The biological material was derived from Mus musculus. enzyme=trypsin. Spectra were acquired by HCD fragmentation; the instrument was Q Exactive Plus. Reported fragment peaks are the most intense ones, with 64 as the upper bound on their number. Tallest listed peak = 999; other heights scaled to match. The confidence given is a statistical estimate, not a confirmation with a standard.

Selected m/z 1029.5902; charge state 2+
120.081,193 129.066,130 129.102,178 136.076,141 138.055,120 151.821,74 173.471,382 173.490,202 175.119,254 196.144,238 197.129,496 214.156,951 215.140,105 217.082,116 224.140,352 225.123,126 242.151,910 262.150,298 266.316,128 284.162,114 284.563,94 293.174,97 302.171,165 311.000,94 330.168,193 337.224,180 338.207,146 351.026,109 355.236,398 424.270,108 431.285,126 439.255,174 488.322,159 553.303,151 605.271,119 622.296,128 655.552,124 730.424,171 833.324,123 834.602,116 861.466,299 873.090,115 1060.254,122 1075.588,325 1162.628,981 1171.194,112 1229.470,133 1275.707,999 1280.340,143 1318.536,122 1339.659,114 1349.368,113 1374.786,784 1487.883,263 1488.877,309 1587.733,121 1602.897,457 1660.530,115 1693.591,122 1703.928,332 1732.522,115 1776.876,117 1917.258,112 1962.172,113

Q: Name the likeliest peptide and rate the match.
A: QLITDLVISK(+86.04)MNQLLSR
Assignment confidence: 90%
Not ruled out: -

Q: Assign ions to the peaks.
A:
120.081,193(n/a) 129.066,130(n/a) 129.102,178(n/a) 136.076,141(n/a) 138.055,120(n/a) 151.821,74(n/a) 173.471,382(n/a) 173.490,202(n/a) 175.119,254(y1) 196.144,238(n/a) 197.129,496(int. IT-H2O) 214.156,951(a2) 215.140,105(int. IT) 217.082,116(int. TD) 224.140,352(b2-H2O) 225.123,126(b2-NH3) 242.151,910(b2) 262.150,298(y2) 266.316,128(n/a) 284.162,114(int. SK(+86.04)-H2O) 284.563,94(n/a) 293.174,97(n/a) 302.171,165(int. SK(+86.04)) 311.000,94(n/a) 330.168,193(int. ITD) 337.224,180(b3-H2O) 338.207,146(b3-NH3) 351.026,109(n/a) 355.236,398(b3) 424.270,108(n/a) 431.285,126(n/a) 439.255,174(b4-NH3) 488.322,159(y4) 553.303,151(b5-H2O) 605.271,119(n/a) 622.296,128(n/a) 655.552,124(n/a) 730.424,171(y6) 833.324,123(n/a) 834.602,116(n/a) 861.466,299(y7) 873.090,115(n/a) 1060.254,122(n/a) 1075.588,325(y8) 1162.628,981(y9) 1171.194,112(n/a) 1229.470,133(n/a) 1275.707,999(y10) 1280.340,143(n/a) 1318.536,122(n/a) 1339.659,114(n/a) 1349.368,113(n/a) 1374.786,784(y11) 1487.883,263(y12) 1488.877,309(y12 isotope) 1587.733,121(n/a) 1602.897,457(y13) 1660.530,115(n/a) 1693.591,122(n/a) 1703.928,332(y14) 1732.522,115(n/a) 1776.876,117(n/a) 1917.258,112(n/a) 1962.172,113(n/a)

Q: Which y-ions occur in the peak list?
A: y1, y2, y4, y6, y7, y8, y9, y10, y11, y12, y13 and y14.

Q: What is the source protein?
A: Synapsin-2 (Syn2, Q64332), residues 405 to 421.

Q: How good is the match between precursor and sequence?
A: Theoretical m/z 1029.5850; mass error +5.0 ppm.

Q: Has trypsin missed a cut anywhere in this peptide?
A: Zero.